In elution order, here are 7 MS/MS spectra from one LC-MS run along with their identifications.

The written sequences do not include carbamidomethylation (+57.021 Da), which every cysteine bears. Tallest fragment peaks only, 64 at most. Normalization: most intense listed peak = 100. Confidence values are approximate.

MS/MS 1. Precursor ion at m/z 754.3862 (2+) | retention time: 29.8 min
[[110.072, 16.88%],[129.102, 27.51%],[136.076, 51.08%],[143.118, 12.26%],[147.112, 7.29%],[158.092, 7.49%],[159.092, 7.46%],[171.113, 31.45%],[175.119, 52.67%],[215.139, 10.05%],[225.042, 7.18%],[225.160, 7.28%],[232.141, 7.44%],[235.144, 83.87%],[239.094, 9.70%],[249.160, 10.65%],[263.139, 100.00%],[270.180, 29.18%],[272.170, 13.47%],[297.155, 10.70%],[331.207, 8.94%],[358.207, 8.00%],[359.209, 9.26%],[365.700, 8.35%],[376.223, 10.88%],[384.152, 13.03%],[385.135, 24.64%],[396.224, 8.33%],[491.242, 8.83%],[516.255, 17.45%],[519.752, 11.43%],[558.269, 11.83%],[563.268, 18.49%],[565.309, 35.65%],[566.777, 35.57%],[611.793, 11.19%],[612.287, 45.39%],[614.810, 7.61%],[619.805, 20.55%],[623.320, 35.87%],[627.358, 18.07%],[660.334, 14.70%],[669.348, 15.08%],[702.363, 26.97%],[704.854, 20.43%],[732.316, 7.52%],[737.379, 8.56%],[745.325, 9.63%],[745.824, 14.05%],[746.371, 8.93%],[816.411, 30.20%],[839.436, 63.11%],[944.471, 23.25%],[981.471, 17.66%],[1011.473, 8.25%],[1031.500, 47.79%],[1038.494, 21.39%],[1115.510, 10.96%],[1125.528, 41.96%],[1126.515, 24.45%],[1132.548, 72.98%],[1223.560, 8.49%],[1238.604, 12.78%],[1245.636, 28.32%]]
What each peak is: 175.119 -> y1 +R; 565.309 -> y5; 702.363 -> y6 +H; 816.411 -> y7 +N; 944.471 -> y8 +Q; 1031.500 -> y9 +S; 516.255 -> y9^2; 1132.548 -> y10 +T; 566.777 -> y10^2; 1245.636 -> y11 +I; 623.320 -> y11^2; 704.854 -> y12^2 +Y; 263.139 -> b2 +VY; 376.223 -> b3 +I; 158.092 -> y1-NH3; 558.269 -> y10-NH3^2; 614.810 -> y11-NH3^2; 235.144 -> a2; 143.118 -> internal-AV-CO; 171.113 -> internal-AV; 215.139 -> internal-IT; 110.072 -> immonium H; 136.076 -> immonium Y
Candidate peptides:
#1 VYITSQNHGYAVR	0.99
Chemical formula: C67H102N20O20; Neutral mass: 1506.758 Da

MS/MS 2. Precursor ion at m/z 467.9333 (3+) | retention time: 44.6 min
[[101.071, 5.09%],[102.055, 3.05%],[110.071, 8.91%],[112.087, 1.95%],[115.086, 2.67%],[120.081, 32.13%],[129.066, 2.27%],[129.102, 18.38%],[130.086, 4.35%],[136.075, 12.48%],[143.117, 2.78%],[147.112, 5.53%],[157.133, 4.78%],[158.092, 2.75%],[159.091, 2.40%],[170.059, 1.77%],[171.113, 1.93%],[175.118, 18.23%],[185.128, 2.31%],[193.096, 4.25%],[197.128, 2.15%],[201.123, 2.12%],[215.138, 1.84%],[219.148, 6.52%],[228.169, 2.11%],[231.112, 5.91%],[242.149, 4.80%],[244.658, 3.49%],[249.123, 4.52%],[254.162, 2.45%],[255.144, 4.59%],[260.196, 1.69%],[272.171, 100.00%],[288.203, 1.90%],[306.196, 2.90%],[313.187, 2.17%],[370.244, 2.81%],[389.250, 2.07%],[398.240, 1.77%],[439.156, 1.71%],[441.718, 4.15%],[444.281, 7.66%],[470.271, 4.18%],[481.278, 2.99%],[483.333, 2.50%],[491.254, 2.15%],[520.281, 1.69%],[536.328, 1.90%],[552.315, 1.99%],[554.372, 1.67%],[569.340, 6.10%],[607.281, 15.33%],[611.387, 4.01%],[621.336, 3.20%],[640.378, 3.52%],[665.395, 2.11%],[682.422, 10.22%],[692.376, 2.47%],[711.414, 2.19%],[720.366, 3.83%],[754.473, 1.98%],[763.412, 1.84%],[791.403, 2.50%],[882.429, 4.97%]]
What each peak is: 175.118 -> y1 +R; 272.171 -> y2 +P; 607.281 -> y5 +GYD; 720.366 -> y6 +L; 791.403 -> y7 +A; 370.244 -> b4; 611.387 -> b6 +LQ; 306.196 -> b6^2; 682.422 -> b7 +A; 158.092 -> y1-NH3; 254.162 -> y2-H2O; 255.144 -> y2-NH3; 665.395 -> b7-NH3; 389.250 -> b8-H2O^2; 129.066 -> internal-GA; 143.117 -> internal-LG-CO; 157.133 -> internal-AL-CO; 171.113 -> internal-LG; 185.128 -> internal-AL; 242.149 -> internal-LQ; 313.187 -> internal-ALQ; 101.071 -> immonium Q; 112.087 -> immonium R-NH3; 136.075 -> immonium Y
Candidate peptides:
#1 LKGALQALGYDPR	0.99
Chemical formula: C63H104N18O18; Neutral mass: 1400.778 Da

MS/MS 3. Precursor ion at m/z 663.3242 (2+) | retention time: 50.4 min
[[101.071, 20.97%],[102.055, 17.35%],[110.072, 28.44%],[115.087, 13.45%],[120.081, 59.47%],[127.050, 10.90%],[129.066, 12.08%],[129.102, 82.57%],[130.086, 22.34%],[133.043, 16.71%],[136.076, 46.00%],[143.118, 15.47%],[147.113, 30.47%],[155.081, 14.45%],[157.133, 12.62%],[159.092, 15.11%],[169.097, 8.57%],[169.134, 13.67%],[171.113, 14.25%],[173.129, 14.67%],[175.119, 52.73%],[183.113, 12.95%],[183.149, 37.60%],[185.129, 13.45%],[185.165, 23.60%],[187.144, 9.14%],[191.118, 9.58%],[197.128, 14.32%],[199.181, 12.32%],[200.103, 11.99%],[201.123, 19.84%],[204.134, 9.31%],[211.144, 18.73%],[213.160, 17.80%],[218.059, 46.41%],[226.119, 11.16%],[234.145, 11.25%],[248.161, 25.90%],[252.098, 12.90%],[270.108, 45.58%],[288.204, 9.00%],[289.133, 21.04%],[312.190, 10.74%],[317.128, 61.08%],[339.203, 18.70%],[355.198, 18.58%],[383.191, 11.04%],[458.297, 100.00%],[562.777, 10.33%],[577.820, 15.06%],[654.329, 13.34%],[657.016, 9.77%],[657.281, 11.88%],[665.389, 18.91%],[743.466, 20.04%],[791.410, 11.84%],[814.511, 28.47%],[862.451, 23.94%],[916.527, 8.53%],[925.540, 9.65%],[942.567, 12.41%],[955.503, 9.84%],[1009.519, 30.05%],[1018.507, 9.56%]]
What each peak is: 147.113 -> y1 +K; 234.145 -> y2 +S; 791.410 -> y7; 862.451 -> y8 +A; 1009.519 -> y9 +F; 218.059 -> b2 +CG; 317.128 -> b3 +V; 129.102 -> y1-H2O; 130.086 -> y1-NH3; 133.043 -> a1; 289.133 -> a3; 102.055 -> immonium E; 120.081 -> immonium F
Candidate peptides:
#1 CGVFAESDLISK	0.99
Chemical formula: C57H92N14O20S; Neutral mass: 1324.634 Da
Looks chimeric with: DGPLQAATIPITK (2+), giving 248.161 -> y2; 270.108 -> b3; 383.191 -> b4; 458.297 -> y4; 743.466 -> y7; 942.567 -> y9

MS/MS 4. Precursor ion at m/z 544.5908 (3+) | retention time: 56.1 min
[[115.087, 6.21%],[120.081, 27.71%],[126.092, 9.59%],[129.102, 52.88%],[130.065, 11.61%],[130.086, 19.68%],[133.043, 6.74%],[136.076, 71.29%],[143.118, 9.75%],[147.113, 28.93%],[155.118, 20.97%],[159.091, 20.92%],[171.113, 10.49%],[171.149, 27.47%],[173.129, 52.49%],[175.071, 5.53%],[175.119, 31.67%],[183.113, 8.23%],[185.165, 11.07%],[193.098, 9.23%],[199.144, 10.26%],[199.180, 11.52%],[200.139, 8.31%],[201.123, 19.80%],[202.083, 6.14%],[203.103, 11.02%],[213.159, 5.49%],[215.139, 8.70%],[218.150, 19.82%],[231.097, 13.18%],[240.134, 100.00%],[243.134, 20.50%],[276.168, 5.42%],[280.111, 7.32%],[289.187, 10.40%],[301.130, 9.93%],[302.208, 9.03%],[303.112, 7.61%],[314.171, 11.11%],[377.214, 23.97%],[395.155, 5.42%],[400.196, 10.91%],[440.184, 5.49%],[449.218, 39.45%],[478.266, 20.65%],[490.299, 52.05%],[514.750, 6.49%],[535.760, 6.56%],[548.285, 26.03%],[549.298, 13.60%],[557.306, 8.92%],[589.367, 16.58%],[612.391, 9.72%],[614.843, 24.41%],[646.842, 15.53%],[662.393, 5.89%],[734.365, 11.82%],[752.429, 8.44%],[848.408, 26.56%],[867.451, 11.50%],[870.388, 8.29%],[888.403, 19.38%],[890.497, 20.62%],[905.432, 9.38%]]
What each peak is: 175.119 -> y1 +R; 276.168 -> y2 +T; 377.214 -> y3 +T; 490.299 -> y4 +L; 589.367 -> y5 +V; 752.429 -> y6 +Y; 867.451 -> y7 +D; 175.071 -> a2; 136.076 -> immonium Y
Candidate peptides:
#1 DSGYQDVDYVLTTR	0.99
Chemical formula: C70H106N18O27; Neutral mass: 1630.751 Da

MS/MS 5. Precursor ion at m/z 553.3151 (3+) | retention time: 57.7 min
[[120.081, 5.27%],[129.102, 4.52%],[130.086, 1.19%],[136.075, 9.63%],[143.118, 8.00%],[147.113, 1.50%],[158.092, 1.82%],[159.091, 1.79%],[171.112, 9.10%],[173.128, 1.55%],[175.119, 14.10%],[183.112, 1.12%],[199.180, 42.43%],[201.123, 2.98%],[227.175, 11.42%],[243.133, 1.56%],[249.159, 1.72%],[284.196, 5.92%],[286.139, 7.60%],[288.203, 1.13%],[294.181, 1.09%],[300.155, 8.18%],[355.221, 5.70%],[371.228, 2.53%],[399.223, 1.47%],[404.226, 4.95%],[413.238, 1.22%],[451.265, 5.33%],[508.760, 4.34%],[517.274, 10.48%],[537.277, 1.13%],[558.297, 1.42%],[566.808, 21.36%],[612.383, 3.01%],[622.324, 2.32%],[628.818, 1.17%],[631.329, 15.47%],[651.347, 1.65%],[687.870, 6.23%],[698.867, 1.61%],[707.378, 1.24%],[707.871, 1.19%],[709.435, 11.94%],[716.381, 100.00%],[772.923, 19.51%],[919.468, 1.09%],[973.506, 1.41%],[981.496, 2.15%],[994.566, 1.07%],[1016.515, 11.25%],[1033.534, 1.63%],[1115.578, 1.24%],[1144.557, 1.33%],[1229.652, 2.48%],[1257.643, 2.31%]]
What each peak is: 175.119 -> y1 +R; 288.203 -> y2 +L; 451.265 -> y3 +Y; 651.347 -> y5 +AE; 404.226 -> y6^2 +R; 1033.534 -> y8 +PE; 517.274 -> y8^2; 566.808 -> y9^2 +V; 631.329 -> y10^2 +E; 687.870 -> y11^2 +L; 716.381 -> y12^2 +G; 772.923 -> y13^2 +L; 227.175 -> b2 +LL; 284.196 -> b3 +G; 158.092 -> y1-NH3; 919.468 -> y7-NH3; 1016.515 -> y8-NH3; 508.760 -> y8-NH3^2; 1115.578 -> y9-NH3; 558.297 -> y9-NH3^2; 622.324 -> y10-H2O^2; 707.378 -> y12-H2O^2; 707.871 -> y12-NH3^2; 199.180 -> a2; 143.118 -> internal-LG-CO; 171.112 -> internal-LG; 243.133 -> internal-LE; 300.155 -> internal-GLE; 399.223 -> internal-GLEV; 413.238 -> internal-LGLE; 136.075 -> immonium Y
Candidate peptides:
#1 LLGLEVPERAEYLR	0.99
Chemical formula: C75H124N20O22; Neutral mass: 1656.923 Da

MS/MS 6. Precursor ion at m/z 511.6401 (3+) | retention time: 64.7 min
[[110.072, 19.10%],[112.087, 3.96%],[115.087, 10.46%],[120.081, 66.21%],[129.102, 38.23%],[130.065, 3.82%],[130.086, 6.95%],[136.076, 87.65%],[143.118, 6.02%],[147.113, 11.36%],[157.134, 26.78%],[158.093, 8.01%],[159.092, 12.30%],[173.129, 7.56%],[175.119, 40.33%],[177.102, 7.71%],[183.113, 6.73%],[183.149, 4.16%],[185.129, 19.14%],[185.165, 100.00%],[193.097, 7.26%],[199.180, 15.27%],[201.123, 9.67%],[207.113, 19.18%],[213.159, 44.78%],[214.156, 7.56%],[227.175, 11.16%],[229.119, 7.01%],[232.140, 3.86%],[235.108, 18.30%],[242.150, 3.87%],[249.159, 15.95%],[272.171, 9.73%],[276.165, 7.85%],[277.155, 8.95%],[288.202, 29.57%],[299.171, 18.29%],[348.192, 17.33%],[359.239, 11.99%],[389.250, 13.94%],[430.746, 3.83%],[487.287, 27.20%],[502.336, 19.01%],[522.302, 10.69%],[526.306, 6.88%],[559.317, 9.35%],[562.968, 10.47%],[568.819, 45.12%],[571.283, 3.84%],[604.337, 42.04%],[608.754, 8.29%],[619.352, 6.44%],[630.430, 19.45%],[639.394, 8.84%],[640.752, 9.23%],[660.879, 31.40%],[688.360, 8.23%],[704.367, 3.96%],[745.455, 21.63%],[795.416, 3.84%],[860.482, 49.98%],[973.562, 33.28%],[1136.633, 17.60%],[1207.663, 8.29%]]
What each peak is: 175.119 -> y1 +R; 276.165 -> y2 +T; 389.250 -> y3 +L; 502.336 -> y4 +L; 630.430 -> y5 +K; 745.455 -> y6 +D; 860.482 -> y7 +D; 430.746 -> y7^2; 973.562 -> y8 +L; 487.287 -> y8^2; 1136.633 -> y9 +Y; 568.819 -> y9^2; 1207.663 -> y10 +A; 604.337 -> y10^2; 660.879 -> y11^2 +L; 213.159 -> b2 +VL; 158.093 -> y1-NH3; 185.165 -> a2; 157.134 -> internal-LA-CO; 185.129 -> internal-LA; 199.180 -> internal-LL-CO; 201.123 -> internal-LD-CO; 207.113 -> internal-AY-CO; 227.175 -> internal-LL; 229.119 -> internal-LD; 235.108 -> internal-AY; 249.159 -> internal-YL-CO; 277.155 -> internal-YL; 348.192 -> internal-LAY; 112.087 -> immonium R-NH3; 136.076 -> immonium Y
Candidate peptides:
#1 VLLAYLDDKLLTR	0.99
Chemical formula: C71H121N17O20; Neutral mass: 1531.898 Da

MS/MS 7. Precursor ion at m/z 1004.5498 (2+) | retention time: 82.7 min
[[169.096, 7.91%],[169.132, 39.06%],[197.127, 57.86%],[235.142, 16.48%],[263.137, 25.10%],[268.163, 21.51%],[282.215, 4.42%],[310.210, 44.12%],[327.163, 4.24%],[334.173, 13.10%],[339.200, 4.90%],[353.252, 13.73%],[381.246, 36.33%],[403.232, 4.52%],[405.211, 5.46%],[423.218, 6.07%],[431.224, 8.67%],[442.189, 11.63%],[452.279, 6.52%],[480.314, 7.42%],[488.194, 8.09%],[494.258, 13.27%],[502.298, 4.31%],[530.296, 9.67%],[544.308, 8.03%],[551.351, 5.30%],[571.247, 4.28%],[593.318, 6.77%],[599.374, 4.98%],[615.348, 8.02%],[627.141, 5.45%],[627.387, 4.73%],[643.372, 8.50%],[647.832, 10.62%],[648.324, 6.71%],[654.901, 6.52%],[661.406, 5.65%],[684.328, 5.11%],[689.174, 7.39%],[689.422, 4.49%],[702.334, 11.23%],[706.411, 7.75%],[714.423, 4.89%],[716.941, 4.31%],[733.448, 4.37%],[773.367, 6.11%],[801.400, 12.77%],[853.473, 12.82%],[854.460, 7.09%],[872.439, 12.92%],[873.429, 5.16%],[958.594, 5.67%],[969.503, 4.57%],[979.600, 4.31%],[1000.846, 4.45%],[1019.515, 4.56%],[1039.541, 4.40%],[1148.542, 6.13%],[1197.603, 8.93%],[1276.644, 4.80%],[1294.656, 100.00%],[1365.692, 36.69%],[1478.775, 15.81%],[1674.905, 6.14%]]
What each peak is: 423.218 -> y3 +FEK; 494.258 -> y4 +A; 593.318 -> y5 +V; 706.411 -> y6 +L; 853.473 -> y7 +F; 1039.541 -> y9 +AD; 1197.603 -> y11 +GT; 1294.656 -> y12 +P; 647.832 -> y12^2; 1365.692 -> y13 +A; 1478.775 -> y14 +I; 1674.905 -> y16 +PV; 263.137 -> b2 +VY; 334.173 -> b3 +A; 431.224 -> b4 +P; 530.296 -> b5 +V; 643.372 -> b6 +I; 714.423 -> b7 +A; 405.211 -> y3-H2O; 1276.644 -> y12-H2O; 235.142 -> a2; 403.232 -> a4; 502.298 -> a5; 169.096 -> internal-AP; 169.132 -> internal-PV-CO; 197.127 -> internal-PV; 268.163 -> internal-APV; 310.210 -> internal-PVI; 327.163 -> internal-APGT; 339.200 -> internal-IAPG; 381.246 -> internal-APVI; 442.189 -> internal-PGTAD
Candidate peptides:
#1 VYAPVIAPGTADFLVAFEK	0.90
Chemical formula: C97H146N20O26; Neutral mass: 2007.085 Da

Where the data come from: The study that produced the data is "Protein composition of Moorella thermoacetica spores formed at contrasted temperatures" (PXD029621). The sample comes from Moorella thermoacetica ATCC 39073. Experimental condition: strain: ATCC 39073; material: spores; treatment: sporulation at 55 °C; medium: meat liver agar; extract: total spore protein extract. Cleavage enzyme: trypsin. Acquisition: HCD on Exactive Plus.